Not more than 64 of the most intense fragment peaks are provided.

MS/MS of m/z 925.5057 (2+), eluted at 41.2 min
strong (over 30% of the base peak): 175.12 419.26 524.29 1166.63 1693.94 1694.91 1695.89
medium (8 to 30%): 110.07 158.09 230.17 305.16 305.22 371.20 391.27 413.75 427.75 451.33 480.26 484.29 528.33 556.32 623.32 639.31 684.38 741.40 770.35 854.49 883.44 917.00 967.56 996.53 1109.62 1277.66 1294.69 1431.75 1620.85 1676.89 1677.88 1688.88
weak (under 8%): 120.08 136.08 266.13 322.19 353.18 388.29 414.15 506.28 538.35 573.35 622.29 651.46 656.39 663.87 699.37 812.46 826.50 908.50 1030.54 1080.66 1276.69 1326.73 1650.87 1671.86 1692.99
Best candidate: (+304.21)-NHQGLLLMDTTFR [secure, 99%]
Theoretical neutral mass: 1848.9841 Da
Error: +6.9 ppm
Cleavages seen: 11 of 12
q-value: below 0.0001
Order taken from the database: none
Peaks accounted for: 524.29: y4, 175.12: y1, 1166.63: y10, 419.26: b1, 556.32: b2, 110.07: H immonium, 484.29: b6++, 1294.69: y11, 1431.75: y12, 854.49: b5, 305.22: cleaved tag, 528.33: a2, 741.40: b4, 684.38: b3, 996.53: y8, 883.44: y7, 770.35: y6, 639.31: y5, 967.56: b6, 305.16: y2-NH3, 1277.66: y11-NH3, 391.27: a1, 158.09: y1-NH3, 917.00: precursor-NH3++, 1109.62: y9, 120.08: F immonium, 322.19: y2, 266.13: internal HQ, 656.39: a3, 1326.73: b9, 1080.66: b7, 506.28: y4-H2O, 622.29: y5-NH3, 663.87: b9++, 1276.69: y11-H2O

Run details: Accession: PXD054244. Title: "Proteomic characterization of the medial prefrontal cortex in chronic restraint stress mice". Taxonomy: Mus musculus. Experimental condition: material: medial prefrontal cortex. Digest: trypsin. Instrument: Orbitrap Fusion Lumos.